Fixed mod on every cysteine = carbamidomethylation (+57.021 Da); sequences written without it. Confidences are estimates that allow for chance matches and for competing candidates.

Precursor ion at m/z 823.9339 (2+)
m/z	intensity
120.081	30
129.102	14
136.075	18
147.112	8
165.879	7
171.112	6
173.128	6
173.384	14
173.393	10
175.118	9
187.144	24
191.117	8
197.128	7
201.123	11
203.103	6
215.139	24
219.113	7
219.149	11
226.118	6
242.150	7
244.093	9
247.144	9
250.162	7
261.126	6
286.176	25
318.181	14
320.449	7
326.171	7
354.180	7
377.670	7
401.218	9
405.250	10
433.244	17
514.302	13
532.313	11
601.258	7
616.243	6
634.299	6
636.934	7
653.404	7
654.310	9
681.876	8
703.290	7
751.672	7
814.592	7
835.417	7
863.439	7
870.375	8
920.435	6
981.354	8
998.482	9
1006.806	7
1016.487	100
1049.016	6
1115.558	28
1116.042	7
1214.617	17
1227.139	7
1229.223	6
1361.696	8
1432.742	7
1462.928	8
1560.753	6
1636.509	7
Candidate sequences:
#1 TLAFVVPGLDEAASEK (highly likely)
Mods: none; Molecular formula: C74H119N17O25; Precursor mass error: -1.9 ppm; Matched intensity: 57%; Order taken from the database: T1-L2, P7-D10, E11-E15
Matched peaks: 147.11 (y1+), 634.30 (y6+), 1016.49 (y10+), 1115.56 (y11+), 1214.62 (y12+), 1361.70 (y13+), 1432.74 (y14+), 215.14 (b2+), 286.18 (b3+), 433.24 (b4+), 532.31 (b5+), 129.10 (y1-H2O+), 998.48 (y10-H2O+), 197.13 (b2-H2O+), 514.30 (b5-H2O+), 187.14 (a2+), 405.25 (a4+), 171.11 (internal-GL), 191.12 (internal-AF-CO), 219.11 (internal-AF), 219.15 (internal-FV-CO), 247.14 (internal-FV), 318.18 (internal-AFV), 120.08 (immonium F)

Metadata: Label-free metaproteomics of stool microbes from healthy volunteers and ulcerative colitis patients, run in parallel with 16S rRNA sequencing, to find proteins differing between the groups. A subset of samples was also enriched with a biotinylated fluorophosphonate probe to profile active serine hydrolases. Recorded for this sample: organism: human gut microbiota; material: fecal microbes (stool). The protease here was trypsin. Fragmentation by HCD; spectra measured on Orbitrap Fusion.